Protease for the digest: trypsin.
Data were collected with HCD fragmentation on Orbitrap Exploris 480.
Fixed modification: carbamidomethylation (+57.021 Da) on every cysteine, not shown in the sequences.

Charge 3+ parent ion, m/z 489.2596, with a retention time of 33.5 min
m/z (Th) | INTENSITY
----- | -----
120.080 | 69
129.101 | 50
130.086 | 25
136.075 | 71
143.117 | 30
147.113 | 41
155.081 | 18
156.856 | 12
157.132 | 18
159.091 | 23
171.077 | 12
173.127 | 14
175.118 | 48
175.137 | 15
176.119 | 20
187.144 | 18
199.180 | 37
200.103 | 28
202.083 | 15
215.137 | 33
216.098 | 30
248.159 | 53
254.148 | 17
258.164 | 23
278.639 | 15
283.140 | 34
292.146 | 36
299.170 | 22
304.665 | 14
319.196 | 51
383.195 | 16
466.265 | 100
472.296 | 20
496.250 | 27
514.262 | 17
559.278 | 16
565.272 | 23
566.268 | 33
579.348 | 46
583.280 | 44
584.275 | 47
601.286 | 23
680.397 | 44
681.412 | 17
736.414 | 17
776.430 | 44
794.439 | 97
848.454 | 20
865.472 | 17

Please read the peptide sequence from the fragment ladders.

At charge 3+, a precursor m/z of 489.2596 gives a neutral mass of 1464.757 Da.

y series (read from the C-terminus; start 19.018, water plus a proton):
y1 147.113: +128.095 = K
y2 248.159: +101.046 = T
y3 319.196: +71.037 = A
y4 466.265: +147.069 = F
y5 579.348: +113.083 = L/I
y6 680.397: +101.049 = T
y7 794.439: +114.042 = N
y8 865.472: +71.033 = A
Between the last y ion and the whole peptide (MH+): 600.29 = a gap, left open

Starting from a proton (1.007), the b series reads from the N-terminus:
b2 200.103: +199.096 = a gap (could be A + Q, in either order)
b3 299.170: +99.067 = V
b5 514.262: +215.092 = a gap (could be N + T, or Q + S, in either order)
b6 601.286: +87.024 = S

So far the sequence reads [199.096]V[215.092]SANTLFATK, with masses in place of the unread parts. Read L as L or I.

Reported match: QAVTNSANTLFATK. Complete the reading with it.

QA accounts for the 199.096 gap (calc. 199.096).
TN accounts for the 215.092 gap (calc. 215.091).
The peptide's calculated mass is 1464.757 Da.

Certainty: 99%
Annotated peaks: 120.080: imm. F | 129.101: y1-H2O | 130.086: y1-NH3 | 147.113: y1 | 187.144: internal TL-CO | 200.103: b2 | 202.083: internal NS | 215.137: internal TL | 216.098: internal TN | 248.159: y2 | 299.170: b3 | 319.196: y3 | 383.195: b4-NH3 | 466.265: y4 | 496.250: b5-H2O | 514.262: b5 | 579.348: y5 | 583.280: b6-H2O | 584.275: b6-NH3 | 601.286: b6 | 680.397: y6 | 776.430: y7-H2O | 794.439: y7 | 848.454: y8-NH3 | 865.472: y8